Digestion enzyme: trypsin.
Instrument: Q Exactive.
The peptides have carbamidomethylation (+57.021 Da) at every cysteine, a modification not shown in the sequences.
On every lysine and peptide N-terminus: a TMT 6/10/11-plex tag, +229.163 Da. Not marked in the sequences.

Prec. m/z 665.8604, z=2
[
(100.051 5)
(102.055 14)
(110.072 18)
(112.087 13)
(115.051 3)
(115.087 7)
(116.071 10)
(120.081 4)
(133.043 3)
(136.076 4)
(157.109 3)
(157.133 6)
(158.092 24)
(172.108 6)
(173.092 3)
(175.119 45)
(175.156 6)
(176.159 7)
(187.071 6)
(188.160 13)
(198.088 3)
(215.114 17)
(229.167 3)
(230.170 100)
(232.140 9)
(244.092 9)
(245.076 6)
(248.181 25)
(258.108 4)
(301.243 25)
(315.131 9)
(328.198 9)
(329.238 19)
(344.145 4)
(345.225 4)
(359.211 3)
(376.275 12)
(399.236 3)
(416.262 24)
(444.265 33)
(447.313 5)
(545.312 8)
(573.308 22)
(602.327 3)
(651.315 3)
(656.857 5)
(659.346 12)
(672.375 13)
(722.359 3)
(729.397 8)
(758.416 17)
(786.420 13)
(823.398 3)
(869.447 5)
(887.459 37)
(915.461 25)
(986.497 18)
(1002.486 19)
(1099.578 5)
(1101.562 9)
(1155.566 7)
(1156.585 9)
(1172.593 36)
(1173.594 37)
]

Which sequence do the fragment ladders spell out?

At charge 2+, a precursor m/z of 665.8604 gives a neutral mass of 1329.706 Da.

From the C-terminus, the y series, with water plus one proton (19.018) as its origin:
y1 175.119: +156.101 = R
y2 232.140: +57.021 = G
y3 345.225: +113.085 = L/I
y4 416.262: +71.037 = A
y? 602.327: +186.065 = a mass that would fit W, or A + D, or E + G
y? 659.346: +57.019 = G
y? 758.416: +99.070 = V
y? 887.459: +129.043 = E
y? 1002.486: +115.027 = D
Intact peptide (MH+) less the final y ion: 328.23 = V with the terminal +229.16

From a start of one proton (1.007), the b ions read from the N-terminal end:
b1 329.238: +328.231 = V with the terminal +229.16
b2 444.265: +115.027 = D
b3 573.308: +129.043 = E
b4 672.375: +99.067 = V
b5 729.397: +57.022 = G
b6 786.420: +57.023 = G
b7 915.461: +129.041 = E
b8 986.497: +71.036 = A
b9 1099.578: +113.081 = L/I
From the final b ion to the full peptide (MH+, water subtracted): 213.12 = a mass that would fit G + R, or N + V

Result: VDEVGGEALGR, 1329.709 Da (calculated). Telling L from I takes more than these masses.

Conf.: 0.99
Marked peaks: 102.055 [Imm-E], 112.087 [Imm-R-NH3], 115.051 [int(GG)], 157.109 [y1-H2O+], 158.092 [y1-NH3+], 175.119 [y1+], 187.071 [int(GE)], 215.114 [y2-NH3+], 230.170 [cleaved tag], 232.140 [y2+], 244.092 [int(GGE)], 245.076 [int(DE)], 258.108 [int(GEA)], 301.243 [a1+], 315.131 [int(GGEA)], 328.198 [y3-NH3+], 329.238 [b1+], 344.145 [int(DEV)], 345.225 [y3+], 399.236 [y4-NH3+], 416.262 [y4+], 444.265 [b2+], 573.308 [b3+], 602.327 [y6+], 656.857 [p-H2O++], 659.346 [y7+], 672.375 [b4+], 729.397 [b5+], 758.416 [y8+], 786.420 [b6+], 869.447 [y9-H2O+], 887.459 [y9+], 915.461 [b7+], 986.497 [b8+], 1002.486 [y10+], 1099.578 [b9+]